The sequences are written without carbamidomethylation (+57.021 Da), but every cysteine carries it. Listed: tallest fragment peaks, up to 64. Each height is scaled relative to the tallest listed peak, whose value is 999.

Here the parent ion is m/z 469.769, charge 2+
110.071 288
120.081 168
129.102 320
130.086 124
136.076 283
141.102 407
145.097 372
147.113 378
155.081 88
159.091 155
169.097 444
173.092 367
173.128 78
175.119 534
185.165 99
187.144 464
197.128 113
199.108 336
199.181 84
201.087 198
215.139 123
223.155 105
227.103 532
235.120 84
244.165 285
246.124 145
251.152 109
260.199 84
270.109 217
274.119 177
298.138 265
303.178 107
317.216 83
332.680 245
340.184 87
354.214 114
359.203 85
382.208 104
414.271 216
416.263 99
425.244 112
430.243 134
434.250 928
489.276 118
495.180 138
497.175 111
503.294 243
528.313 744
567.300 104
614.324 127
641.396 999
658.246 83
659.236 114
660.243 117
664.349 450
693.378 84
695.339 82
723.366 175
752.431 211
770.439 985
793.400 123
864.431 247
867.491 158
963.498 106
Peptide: APELGGPGLK
Reliability: 99%
Other possibilities: -
Mods: none
Molecular formula: C42H71N11O13
Calculated mass: 937.5233 Da
Share of listed intensity explained: 49%
Bond coverage: 8 of 9
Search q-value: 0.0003
From protein: NAD(P)H oxidase (H2O2-forming) (DUOX2, E1BMS3)
Precursor neutral mass: 937.523 Da
Annotation:
110.071 288 unknown
120.081 168 unknown
129.102 320 y(1)-18
130.086 124 y(1)-17
136.076 283 unknown
141.102 407 a(2)
145.097 372 unknown
147.113 378 y(1)
155.081 88 int(GP)
159.091 155 unknown
169.097 444 b(2)
173.092 367 unknown
173.128 78 unknown
175.119 534 unknown
185.165 99 unknown
187.144 464 unknown
197.128 113 unknown
199.108 336 int(PE-28)
199.181 84 unknown
201.087 198 unknown
215.139 123 unknown
223.155 105 unknown
227.103 532 int(PE)
235.120 84 unknown
244.165 285 unknown
246.124 145 unknown
251.152 109 unknown
260.199 84 y(2)
270.109 217 unknown
274.119 177 unknown
298.138 265 b(3)
303.178 107 unknown
317.216 83 y(3)
332.680 245 unknown
340.184 87 int(PEL)
354.214 114 unknown
359.203 85 unknown
382.208 104 unknown
414.271 216 y(4)
416.263 99 unknown
425.244 112 y(9)-18^2
430.243 134 unknown
434.250 928 y(9)^2
489.276 118 unknown
495.180 138 unknown
497.175 111 unknown
503.294 243 unknown
528.313 744 y(6)
567.300 104 unknown
614.324 127 unknown
641.396 999 y(7)
658.246 83 unknown
659.236 114 unknown
660.243 117 unknown
664.349 450 unknown
693.378 84 unknown
695.339 82 unknown
723.366 175 unknown
752.431 211 y(8)-18
770.439 985 y(8)
793.400 123 unknown
864.431 247 unknown
867.491 158 y(9)
963.498 106 unknown
Probable co-eluting peptide: TASWVAEPHAPSR (3+, m/z 470.24): 173.092 = b(2), 175.119 = y(1), 359.203 = y(3), 430.243 = y(4), 567.300 = y(5), 664.349 = y(6), 864.431 = y(8), 963.498 = y(9)

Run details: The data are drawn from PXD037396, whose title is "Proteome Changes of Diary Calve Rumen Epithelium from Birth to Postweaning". Taxon: Bos taurus. The study follows how the rumen epithelium of dairy calves changes in protein make-up from birth to after weaning. Male Holstein calves were sampled at day 0, 30, 60 and 90 of age, five per age. Their rumen epithelium was profiled by label-free shotgun proteomics. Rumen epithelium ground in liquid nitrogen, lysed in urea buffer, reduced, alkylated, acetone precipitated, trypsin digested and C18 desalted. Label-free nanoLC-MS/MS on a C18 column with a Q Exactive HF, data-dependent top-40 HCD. Sample conditions: strain: Holstein; material: rumen epithelium. The protein sample was treated with trypsin for digestion. Precursors were fragmented using HCD; instrument: Q Exactive HF.